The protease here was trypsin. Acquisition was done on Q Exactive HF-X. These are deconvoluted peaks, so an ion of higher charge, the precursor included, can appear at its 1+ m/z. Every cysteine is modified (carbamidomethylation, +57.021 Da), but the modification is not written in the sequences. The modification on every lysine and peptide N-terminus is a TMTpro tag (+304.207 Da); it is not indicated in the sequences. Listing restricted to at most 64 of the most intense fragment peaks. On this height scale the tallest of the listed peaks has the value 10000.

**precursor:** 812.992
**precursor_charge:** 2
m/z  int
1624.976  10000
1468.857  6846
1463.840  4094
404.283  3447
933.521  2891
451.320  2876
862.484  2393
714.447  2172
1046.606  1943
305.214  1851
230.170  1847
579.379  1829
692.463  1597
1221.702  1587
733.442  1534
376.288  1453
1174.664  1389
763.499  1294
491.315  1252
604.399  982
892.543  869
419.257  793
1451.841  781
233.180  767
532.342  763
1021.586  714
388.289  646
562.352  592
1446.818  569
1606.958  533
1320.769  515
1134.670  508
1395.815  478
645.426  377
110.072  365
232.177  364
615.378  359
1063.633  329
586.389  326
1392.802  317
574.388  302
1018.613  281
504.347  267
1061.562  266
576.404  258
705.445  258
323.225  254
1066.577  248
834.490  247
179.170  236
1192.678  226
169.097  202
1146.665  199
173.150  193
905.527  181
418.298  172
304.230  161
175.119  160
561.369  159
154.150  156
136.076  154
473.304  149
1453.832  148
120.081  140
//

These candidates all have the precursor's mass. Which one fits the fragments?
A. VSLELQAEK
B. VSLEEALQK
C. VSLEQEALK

The answer is B.

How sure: high, 99%
Fragment assignments:
305.214 → intact tag
376.288 → a1
404.283 → b1
451.320 → y1
473.304 → b2-H2O
491.315 → b2
561.369 → y2-H2O
562.352 → y2-NH3
576.404 → a3
579.379 → y2
586.389 → b3-H2O
604.399 → b3
692.463 → y3
705.445 → a4
733.442 → b4
763.499 → y4
834.490 → a5
862.484 → b5
892.543 → y5
905.527 → a6
933.521 → b6
1018.613 → a7
1021.586 → y6
1046.606 → b7
1134.670 → y7
1146.665 → a8
1174.664 → b8
1221.702 → y8
1624.976 → p